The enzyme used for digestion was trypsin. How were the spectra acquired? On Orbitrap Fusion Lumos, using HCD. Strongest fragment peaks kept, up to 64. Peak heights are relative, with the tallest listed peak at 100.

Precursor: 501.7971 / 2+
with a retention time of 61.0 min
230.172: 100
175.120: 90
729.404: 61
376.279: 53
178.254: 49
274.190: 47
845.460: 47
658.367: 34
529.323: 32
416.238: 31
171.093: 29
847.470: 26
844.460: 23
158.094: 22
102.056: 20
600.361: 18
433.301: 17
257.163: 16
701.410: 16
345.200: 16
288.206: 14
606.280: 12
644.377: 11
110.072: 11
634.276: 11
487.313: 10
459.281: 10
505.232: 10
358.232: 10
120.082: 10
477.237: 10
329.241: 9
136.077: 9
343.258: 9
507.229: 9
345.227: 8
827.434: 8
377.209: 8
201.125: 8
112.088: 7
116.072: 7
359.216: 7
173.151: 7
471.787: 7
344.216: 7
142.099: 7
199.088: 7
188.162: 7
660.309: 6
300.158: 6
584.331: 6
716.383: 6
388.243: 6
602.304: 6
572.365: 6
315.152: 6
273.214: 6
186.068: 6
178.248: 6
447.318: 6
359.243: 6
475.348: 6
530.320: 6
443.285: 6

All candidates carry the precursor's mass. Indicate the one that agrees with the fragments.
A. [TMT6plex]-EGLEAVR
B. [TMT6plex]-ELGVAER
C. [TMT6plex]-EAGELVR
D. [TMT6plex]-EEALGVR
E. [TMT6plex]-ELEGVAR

A, namely [TMT6plex]-EGLEAVR. Per candidate, the matched b and y ions number 9 for A, 4 for B, 5 for C, 5 for D and 5 for E.

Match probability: 98%
What each peak is: 230.172 tag ion | 175.120 y1 | 729.404 b5 | 274.190 y2 | 658.367 b4 | 529.323 b3 | 416.238 b2 | 158.094 y1-NH3 | 102.056 E immonium | 257.163 y2-NH3 | 701.410 a5 | 644.377 y6 | 345.227 y3 | 112.088 R-NH3 immonium | 359.216 b1 | 300.158 internal-GLE | 388.243 a2